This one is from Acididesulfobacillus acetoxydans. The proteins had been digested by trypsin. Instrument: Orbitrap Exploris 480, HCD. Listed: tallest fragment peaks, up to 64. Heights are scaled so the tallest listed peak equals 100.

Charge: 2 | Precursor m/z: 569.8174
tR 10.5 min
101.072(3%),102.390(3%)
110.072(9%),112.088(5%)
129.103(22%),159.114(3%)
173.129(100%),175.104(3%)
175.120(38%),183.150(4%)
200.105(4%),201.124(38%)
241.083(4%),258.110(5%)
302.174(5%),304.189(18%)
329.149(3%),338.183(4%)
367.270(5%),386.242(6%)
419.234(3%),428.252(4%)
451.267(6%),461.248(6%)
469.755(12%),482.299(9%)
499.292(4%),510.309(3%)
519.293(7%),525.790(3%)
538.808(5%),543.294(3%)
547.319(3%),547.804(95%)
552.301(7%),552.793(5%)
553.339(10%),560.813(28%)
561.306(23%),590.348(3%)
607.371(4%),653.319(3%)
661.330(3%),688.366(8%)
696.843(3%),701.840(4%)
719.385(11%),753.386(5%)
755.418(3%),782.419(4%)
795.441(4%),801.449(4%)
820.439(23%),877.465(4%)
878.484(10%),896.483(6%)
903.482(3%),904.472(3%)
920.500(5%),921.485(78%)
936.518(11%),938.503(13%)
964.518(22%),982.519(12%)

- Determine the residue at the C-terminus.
  It is arginine (R).

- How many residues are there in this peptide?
  9 residues.

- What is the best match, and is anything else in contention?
  TVTTERLYR [high]

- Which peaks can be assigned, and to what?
  y1 = 175.120; y2 = 338.183; y3 = 451.267; y4 = 607.371; y4++ = 304.189; y6++ = 419.234; y7 = 938.503; y7++ = 469.755; y8++ = 519.293; b2 = 201.124; b3 = 302.174; b6 = 688.366; b7 = 801.449; b8 = 964.518; y4-NH3 = 590.348; y5-NH3 = 719.385; y6-NH3 = 820.439; y7-H2O = 920.500; y7-NH3 = 921.485; y7-NH3++ = 461.248; a2 = 173.129; a8 = 936.518; prec-H2O++ = 560.813; prec-NH3++ = 561.306; imm. R-NH3 = 112.088

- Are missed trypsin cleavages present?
  Missed after R6; count 1.

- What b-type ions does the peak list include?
  b2, b3, b6, b7 and b8.